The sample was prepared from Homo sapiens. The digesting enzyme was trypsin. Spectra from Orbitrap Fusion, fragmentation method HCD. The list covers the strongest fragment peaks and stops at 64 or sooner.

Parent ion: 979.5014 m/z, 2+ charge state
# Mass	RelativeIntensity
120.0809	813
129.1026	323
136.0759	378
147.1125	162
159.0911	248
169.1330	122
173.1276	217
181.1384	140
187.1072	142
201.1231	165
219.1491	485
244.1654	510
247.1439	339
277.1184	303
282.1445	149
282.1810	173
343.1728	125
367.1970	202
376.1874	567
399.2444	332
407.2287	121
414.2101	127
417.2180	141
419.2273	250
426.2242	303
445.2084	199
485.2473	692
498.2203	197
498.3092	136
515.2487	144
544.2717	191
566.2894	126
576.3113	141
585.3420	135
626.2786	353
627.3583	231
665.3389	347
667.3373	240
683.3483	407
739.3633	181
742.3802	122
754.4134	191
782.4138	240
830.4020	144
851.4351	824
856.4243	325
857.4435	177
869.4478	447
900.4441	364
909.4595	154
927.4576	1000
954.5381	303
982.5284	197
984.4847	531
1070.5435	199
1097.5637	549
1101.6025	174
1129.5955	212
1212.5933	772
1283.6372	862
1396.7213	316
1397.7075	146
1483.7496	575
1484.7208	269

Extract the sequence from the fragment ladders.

The precursor is at m/z 979.5014, its charge is 2+, and its neutral mass is 1956.988 Da.

Reading from the C-terminal end, the y series starts at water plus a proton (19.018):
y1 181.1384: +162.1206 = R(+6.02)
y3 399.2444: +218.1060 = a gap (could be A + F, in either order)
y4 498.3092: +99.0648 = V
y5 627.3583: +129.0491 = E
y6 742.3802: +115.0219 = D
y7 856.4243: +114.0441 = N
y8 984.4847: +128.0604 = Q
y9 1097.5637: +113.0790 = L/I
y10 1212.5933: +115.0296 = D
y11 1283.6372: +71.0439 = A
y12 1396.7213: +113.0841 = L/I
y13 1483.7496: +87.0283 = S
Going from the last y ion to the whole peptide (MH+): 474.25 = unidentified residues

Starting from a proton (1.007), the b series reads from the N-terminus:
b2 247.1439: +246.1366 = a gap (could be F + V, in either order)
b3 376.1874: +129.0435 = E

The complement of y 1483.7496 lies 99.07 from b 376.1874: V

Sequence with mass gaps: [246.1366]EVSLADLQNDEV[218.1060]R(+6.02). Leu and Ile weigh the same, so both are written L.

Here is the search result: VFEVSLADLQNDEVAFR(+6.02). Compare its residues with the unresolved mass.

VF accounts for the 246.1366 gap (calc. 246.137).
AF accounts for the 218.1060 gap (calc. 218.106).
Its calculated mass is 1956.989 Da, and the precursor gives 1956.988.

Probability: 99%
Marked peaks:
* 120.0809 = imm. F
* 181.1384 = y1
* 219.1491 = a2
* 247.1439 = b2
* 376.1874 = b3
* 399.2444 = y3
* 498.3092 = y4
* 544.2717 = b5-H2O
* 627.3583 = y5
* 742.3802 = y6
* 856.4243 = y7
* 984.4847 = y8
* 1097.5637 = y9
* 1212.5933 = y10
* 1283.6372 = y11
* 1396.7213 = y12
* 1483.7496 = y13